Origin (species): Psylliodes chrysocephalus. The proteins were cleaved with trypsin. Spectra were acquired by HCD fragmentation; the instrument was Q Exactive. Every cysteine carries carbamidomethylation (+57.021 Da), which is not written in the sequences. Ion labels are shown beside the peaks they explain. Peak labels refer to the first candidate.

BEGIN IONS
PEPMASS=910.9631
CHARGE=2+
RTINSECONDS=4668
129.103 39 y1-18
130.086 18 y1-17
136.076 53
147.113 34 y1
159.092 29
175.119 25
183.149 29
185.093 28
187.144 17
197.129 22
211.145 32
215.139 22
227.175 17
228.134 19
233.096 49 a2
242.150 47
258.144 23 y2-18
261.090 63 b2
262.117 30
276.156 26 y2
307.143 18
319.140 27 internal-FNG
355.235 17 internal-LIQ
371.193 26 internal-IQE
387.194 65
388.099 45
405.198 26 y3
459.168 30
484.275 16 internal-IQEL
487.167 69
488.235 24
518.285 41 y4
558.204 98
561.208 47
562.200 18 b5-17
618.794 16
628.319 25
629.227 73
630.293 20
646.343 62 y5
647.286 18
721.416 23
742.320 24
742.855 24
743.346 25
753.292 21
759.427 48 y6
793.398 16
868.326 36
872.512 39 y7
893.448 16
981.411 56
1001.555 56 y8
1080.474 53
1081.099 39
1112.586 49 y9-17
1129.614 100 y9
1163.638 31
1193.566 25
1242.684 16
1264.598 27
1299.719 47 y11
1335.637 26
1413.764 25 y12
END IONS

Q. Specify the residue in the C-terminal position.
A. It is lysine (K).

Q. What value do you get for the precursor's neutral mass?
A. That works out to 1819.912 Da: (m/z − 1.00728) × 2.

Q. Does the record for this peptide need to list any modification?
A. Modifications to report: none.

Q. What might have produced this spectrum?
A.
1. EMFNGIQELIQLEEK 99%